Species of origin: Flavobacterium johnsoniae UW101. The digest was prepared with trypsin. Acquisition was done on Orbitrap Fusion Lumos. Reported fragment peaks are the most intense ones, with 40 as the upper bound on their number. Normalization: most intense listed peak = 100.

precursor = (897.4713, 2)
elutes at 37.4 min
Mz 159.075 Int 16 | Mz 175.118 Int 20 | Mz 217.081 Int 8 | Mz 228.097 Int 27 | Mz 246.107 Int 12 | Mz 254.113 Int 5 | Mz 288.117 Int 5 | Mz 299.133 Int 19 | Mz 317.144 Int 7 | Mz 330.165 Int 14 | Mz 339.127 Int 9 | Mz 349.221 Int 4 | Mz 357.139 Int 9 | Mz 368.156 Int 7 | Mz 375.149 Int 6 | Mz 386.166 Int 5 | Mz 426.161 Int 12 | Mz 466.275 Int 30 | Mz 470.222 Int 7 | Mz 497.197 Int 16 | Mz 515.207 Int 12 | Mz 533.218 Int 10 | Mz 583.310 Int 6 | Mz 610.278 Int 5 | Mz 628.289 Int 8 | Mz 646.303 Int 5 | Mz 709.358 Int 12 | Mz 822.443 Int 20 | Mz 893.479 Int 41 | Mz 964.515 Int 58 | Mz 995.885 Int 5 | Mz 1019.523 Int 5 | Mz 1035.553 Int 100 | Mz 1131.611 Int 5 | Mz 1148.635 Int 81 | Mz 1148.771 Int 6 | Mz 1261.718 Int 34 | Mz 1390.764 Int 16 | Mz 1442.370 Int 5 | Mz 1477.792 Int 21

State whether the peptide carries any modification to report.
No, none to report.

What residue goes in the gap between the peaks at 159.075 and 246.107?
The observed gap, 87.032, agrees with the residue mass of serine (S), 87.032.

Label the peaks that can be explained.
175.12	y1 +R
466.28	y3 +YK
709.36	y5 +QD
822.44	y6 +I
893.48	y7 +A
964.52	y8 +A
1035.55	y9 +A
1148.64	y10 +L
1261.72	y11 +I
1390.76	y12 +E
1477.79	y13 +S
159.08	b2 +SA
246.11	b3 +S
317.14	b4 +A
533.22	b6 +SE
646.30	b7 +I
1131.61	y10-NH3
228.10	b3-H2O
299.13	b4-H2O
386.17	b5-H2O
515.21	b6-H2O
628.29	b7-H2O
217.08	SE internal
288.12	ASE internal
330.17	SEI internal
375.15	SASE internal

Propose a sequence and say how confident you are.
{"SASASEILAAAIQDYKR": "high"}

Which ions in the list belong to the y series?
y1, y3, y5, y6, y7, y8, y9, y10, y11, y12 and y13.

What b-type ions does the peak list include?
b2, b3, b4, b6 and b7.